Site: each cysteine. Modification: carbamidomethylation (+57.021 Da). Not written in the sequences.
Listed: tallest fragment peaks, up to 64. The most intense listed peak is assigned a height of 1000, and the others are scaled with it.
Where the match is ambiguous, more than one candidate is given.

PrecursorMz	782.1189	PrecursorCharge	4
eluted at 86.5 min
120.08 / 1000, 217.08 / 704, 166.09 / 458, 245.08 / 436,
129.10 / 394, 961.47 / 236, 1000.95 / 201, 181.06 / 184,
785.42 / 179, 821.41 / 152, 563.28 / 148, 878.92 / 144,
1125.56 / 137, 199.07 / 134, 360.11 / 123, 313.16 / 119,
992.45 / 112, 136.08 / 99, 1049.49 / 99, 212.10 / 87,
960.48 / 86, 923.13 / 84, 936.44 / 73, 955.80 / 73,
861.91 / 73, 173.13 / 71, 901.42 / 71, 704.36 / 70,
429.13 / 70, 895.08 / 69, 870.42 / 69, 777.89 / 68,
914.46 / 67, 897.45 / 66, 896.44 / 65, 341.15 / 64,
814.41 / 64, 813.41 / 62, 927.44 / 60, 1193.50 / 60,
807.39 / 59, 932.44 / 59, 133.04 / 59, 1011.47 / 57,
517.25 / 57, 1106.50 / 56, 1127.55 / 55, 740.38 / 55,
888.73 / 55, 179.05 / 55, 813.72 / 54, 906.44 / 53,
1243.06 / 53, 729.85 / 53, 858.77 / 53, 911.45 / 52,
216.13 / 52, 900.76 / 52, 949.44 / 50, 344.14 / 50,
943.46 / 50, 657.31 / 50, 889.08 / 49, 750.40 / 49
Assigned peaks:
166.09 y1
313.16 y2
785.42 y7
914.46 y8
1125.56 y10
563.28 y10 2+
821.41 y14 2+
245.08 b2
360.11 b3
1193.50 b10
936.44 b15 2+
1000.95 b16 2+
1049.49 b17 2+
1106.50 b18 2+
1243.06 b21 2+
900.76 b23 3+
896.44 y8-H2O
429.13 b4-H2O
861.91 b14-H2O 2+
927.44 b15-H2O 2+
992.45 b16-NH3 2+
217.08 a2
212.10 internal-PN
216.13 internal-SK
341.15 internal-EPN
517.25 internal-KQME
120.08 immonium F
136.08 immonium Y
897.45 y8-H2O M+1
Putative IDs:
  DEDSFTNRVEKYKQMEPNEGSKSLFF 99%
PTMs: none
Monoisotopic mass: 3124.4448 Da
Explained intensity: 63%
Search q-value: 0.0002
Protein: Uncharacterized protein LOC113508942 isoform X1 (LOC113508942, A0A7E5X5Q3)
Organism: Trichoplusia ni

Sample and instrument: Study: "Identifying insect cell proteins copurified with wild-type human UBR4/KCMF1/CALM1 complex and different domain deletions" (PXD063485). Sample species: Trichoplusia ni. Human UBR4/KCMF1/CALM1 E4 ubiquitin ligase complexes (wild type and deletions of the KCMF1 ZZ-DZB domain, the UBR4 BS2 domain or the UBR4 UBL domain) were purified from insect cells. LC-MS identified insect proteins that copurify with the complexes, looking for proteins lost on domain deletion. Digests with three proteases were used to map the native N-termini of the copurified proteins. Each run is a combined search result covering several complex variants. Conditions of this sample: strain: High Five cells; material: purified recombinant human UBR4/KCMF1/CALM1 complex with copurified insect proteins; extract: HisTrap affinity and size-exclusion purification. Digestion was done with Asp-N. The mass spectrometer used was Orbitrap Exploris 480, with HCD as the fragmentation method.